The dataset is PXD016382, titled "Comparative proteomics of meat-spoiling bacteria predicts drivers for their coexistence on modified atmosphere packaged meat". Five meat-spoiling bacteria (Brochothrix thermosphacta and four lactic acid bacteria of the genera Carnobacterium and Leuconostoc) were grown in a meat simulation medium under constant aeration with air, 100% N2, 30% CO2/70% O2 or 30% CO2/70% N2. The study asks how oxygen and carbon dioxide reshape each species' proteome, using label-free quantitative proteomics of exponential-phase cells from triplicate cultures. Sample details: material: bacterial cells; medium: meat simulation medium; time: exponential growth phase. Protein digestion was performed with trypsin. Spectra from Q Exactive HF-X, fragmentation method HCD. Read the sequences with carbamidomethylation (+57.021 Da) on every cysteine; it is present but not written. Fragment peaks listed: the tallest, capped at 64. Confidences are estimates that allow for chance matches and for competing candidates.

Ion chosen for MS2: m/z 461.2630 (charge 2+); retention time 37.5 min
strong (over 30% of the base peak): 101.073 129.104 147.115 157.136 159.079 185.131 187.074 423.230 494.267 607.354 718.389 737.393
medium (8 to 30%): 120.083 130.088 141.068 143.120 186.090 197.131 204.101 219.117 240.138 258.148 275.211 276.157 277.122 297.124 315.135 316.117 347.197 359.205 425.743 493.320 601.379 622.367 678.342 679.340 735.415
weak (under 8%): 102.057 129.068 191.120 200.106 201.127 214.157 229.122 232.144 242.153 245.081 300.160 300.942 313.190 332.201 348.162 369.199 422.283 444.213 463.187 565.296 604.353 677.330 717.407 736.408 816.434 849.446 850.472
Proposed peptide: ALDEAFKK
Conf.: 99%
Modified residues: none | Elemental formula: C42H68N10O13 | Calculated monoisotopic mass: 920.4967 Da | Bonds covered: 7 of 7 | Source protein: Trigger factor (tig, A0A1D2L5E3) | Residues: 27-34 | Measured neutral mass: 920.511 Da | Cleavage: one end was not made by the enzyme | Order taken from the database: none
Peak assignments: 157.136 a2 | 737.393 y6 | 147.115 y1 | 129.104 y1-H2O | 185.131 b2 | 120.083 immonium F | 130.088 y1-NH3 | 316.117 internal DEA | 622.367 y5 | 493.320 y4 | 275.211 y2 | 425.743 y7++ | 850.472 y7 | 300.160 b3 | 422.283 y3 | 348.162 internal EAF | 463.187 internal DEAF | 102.057 immonium E | 369.199 y6++ | 604.353 y5-H2O